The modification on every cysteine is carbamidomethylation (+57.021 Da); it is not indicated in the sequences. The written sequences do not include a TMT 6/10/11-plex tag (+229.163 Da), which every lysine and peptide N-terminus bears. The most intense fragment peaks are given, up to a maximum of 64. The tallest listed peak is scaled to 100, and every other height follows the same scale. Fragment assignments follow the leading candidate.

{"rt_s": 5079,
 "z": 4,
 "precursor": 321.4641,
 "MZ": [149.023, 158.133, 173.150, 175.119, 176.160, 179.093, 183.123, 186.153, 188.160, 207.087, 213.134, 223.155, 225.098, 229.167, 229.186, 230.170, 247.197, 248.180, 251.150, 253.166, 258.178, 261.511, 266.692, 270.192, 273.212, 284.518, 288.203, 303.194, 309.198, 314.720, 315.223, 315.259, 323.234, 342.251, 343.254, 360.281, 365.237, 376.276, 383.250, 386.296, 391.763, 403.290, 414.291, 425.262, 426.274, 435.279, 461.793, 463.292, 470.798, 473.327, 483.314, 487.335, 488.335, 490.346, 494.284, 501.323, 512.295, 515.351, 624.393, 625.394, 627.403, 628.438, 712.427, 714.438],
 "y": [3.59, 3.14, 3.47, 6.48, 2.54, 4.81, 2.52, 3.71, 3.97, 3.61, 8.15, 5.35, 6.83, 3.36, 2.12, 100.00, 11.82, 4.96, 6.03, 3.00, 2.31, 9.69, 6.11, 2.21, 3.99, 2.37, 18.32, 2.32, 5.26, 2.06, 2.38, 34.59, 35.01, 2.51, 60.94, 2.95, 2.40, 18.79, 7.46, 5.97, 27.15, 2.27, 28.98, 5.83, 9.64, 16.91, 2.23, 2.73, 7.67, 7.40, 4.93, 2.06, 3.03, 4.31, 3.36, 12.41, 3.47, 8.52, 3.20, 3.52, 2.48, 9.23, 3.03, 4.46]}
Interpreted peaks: {"207.087": "internal-SH-H2O", "223.155": "internal-HL-CO", "225.098": "internal-SH", "230.170": "whole tag", "251.150": "internal-HL", "258.178": "y2-NH3 2+", "261.511": "y4 3+", "266.692": "y2 2+", "270.192": "internal-LR", "303.194": "b6 3+", "314.720": "y3-NH3 2+", "315.259": "a1", "323.234": "y3 2+", "343.254": "b1", "376.276": "y1", "383.250": "y4-NH3 2+", "386.296": "a2", "391.763": "y4 2+", "414.291": "b2", "426.274": "y5-H2O 2+", "435.279": "y5 2+", "461.793": "y6-H2O 2+", "470.798": "y6 2+", "473.327": "a3", "483.314": "b3-H2O", "494.284": "internal-SHLR", "501.323": "b3", "515.351": "y2-NH3", "628.438": "y3-NH3"}
Proposed peptides:
  LASHLRK (0.99)
Mods: only the fixed ones
Formula: C52[13C]8H105N15[15N]2O13
Theoretical neutral mass: 1281.8287 Da
Bonds covered: 6 of 6
Species: Homo sapiens

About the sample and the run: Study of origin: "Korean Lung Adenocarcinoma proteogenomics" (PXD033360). Biological source: Homo sapiens. Sample conditions: material: lung tissue; clinical group: never-smoker lung adenocarcinoma without EGFR or ALK alteration; extract: tryptic peptides, high-pH reversed-phase fraction, global proteome; fraction: 1. The peptides result from digestion with trypsin. Mass spectrometer Q Exactive, fragmentation HCD.